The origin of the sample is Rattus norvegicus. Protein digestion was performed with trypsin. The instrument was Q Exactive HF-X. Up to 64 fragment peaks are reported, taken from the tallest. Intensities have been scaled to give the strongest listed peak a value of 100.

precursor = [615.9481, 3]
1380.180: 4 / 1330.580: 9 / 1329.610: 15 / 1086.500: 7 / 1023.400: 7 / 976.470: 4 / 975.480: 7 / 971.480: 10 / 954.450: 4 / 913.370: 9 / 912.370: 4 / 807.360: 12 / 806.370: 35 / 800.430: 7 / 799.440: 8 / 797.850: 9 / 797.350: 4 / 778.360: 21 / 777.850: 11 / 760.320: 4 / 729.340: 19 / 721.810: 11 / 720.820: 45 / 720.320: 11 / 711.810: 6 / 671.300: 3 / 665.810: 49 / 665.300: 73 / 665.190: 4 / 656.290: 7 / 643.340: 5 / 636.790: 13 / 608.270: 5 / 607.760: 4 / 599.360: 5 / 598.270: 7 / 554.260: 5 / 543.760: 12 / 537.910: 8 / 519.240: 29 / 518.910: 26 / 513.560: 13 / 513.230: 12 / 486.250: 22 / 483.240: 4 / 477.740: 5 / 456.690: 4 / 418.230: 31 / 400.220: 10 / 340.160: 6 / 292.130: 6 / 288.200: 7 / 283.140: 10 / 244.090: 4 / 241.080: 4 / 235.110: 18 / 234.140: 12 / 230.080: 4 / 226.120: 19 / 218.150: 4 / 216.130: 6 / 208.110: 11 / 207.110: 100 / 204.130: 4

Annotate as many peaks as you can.
207.11  a2
216.13  y2-18
226.12  int PQ
235.11  b2
244.09  int GGE
283.14  int GPQ
292.13  b3
340.16  int GPQG
400.22  y7^2
418.23  y4
477.74  y9-17^2
486.25  y9^2
518.91  y15^3
519.24  y15^3 13C
543.76  y10^2
636.79  y12^2
643.34  y6
656.29  y13-18^2
665.30  y13^2
720.32  y14-18^2
720.82  y14-17^2
729.34  y14^2
760.32  b8
777.85  y15^2
797.85  b16-18^2
799.44  y7
806.37  y16^2
954.45  y9-17
971.48  y9
1086.50  y10
1329.61  y13

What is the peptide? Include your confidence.
  SFGPQGGEDGDRPQPSSK (prob. 0.99)